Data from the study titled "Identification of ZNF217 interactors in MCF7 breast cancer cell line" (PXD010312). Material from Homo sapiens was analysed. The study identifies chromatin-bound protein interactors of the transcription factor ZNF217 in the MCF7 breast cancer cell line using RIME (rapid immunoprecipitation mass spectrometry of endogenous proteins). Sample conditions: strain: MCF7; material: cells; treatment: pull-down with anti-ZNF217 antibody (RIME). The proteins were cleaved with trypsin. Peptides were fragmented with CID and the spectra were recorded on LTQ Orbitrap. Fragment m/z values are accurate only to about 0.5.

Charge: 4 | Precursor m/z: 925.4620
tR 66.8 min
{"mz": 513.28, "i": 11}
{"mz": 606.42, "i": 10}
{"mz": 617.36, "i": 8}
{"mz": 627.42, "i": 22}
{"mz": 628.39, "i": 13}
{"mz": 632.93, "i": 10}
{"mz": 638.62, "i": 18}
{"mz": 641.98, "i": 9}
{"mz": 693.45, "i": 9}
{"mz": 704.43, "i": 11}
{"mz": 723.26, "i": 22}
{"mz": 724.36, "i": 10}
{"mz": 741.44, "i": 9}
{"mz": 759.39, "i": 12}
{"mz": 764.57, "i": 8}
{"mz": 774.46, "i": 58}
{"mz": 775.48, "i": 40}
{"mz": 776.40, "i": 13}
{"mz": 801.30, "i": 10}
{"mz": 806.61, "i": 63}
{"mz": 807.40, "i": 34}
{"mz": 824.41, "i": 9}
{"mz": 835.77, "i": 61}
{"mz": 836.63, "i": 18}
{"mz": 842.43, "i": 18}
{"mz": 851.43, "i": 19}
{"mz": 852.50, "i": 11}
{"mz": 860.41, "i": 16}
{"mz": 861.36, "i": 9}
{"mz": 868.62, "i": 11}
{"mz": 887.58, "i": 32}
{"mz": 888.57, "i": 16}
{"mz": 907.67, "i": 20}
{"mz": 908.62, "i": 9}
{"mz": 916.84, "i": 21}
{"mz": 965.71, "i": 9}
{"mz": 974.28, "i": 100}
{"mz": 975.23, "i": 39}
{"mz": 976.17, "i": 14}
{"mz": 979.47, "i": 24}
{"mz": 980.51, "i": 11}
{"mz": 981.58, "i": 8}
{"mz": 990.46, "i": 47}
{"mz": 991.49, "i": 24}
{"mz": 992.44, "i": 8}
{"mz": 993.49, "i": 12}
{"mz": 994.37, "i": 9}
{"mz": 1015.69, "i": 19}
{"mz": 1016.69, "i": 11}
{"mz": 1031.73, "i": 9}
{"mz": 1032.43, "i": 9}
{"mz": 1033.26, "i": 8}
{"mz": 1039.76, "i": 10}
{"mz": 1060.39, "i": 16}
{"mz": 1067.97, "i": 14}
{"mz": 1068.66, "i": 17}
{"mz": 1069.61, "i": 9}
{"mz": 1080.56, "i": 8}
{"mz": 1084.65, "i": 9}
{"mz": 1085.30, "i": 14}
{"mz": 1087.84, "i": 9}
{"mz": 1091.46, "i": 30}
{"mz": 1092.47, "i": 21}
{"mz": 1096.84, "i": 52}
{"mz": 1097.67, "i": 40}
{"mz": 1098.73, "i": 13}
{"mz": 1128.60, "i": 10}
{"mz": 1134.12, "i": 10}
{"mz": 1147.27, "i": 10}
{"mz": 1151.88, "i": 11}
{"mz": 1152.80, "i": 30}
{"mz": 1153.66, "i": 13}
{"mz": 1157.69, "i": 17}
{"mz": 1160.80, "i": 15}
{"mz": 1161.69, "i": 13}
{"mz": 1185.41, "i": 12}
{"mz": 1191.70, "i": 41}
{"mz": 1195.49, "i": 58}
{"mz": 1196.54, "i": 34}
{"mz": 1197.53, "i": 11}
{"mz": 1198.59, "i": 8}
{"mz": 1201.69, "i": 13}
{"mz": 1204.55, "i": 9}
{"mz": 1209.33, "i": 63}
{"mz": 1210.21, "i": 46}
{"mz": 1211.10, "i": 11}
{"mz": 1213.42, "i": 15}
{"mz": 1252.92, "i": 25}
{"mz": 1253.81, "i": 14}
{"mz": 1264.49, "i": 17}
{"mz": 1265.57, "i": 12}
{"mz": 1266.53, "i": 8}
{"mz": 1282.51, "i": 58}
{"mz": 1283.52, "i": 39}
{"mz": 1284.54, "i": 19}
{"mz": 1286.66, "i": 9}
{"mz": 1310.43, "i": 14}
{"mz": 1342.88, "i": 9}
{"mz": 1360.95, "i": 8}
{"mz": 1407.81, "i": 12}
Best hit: KTAFGTSSAQTDSPQGGMPSSREDFLQLFNLRPK
Match probability: 99%
Modified residues: none | Elemental formula: C160H252N46O53S | Error: +0.8 ppm | Bonds covered: 15 of 33 | From protein: Zinc finger protein 217 (ZNF217, O75362) | Protein positions: 241-274 | Species: Homo sapiens | Stretches of unproven order: K1-A9, M18-F25, L31-K34
What each peak is: 513.28 y4, 627.42 y5, 641.98 b13 2+, 774.46 y6, 806.61 y21 3+, 835.77 y22 3+, 851.43 b9, 852.50 b9 M+1, 887.58 y7, 888.57 y7 M+1, 974.28 y16 2+ or y26 3+, 979.47 b10, 980.51 b10 M+1, 1015.69 y8, 1016.69 y8 M+1, 1039.76 y17 2+, 1067.97 y18 2+, 1080.56 b11, 1096.84 y19 2+, 1128.60 y9, 1160.80 y20 2+, 1195.49 b12, 1196.54 b12 M+1, 1209.33 y21 2+, 1252.92 y22 2+, 1282.51 b13, 1283.52 b13 M+1, 1310.43 y23 2+, 1342.88 b26 2+, 1360.95 y24 2+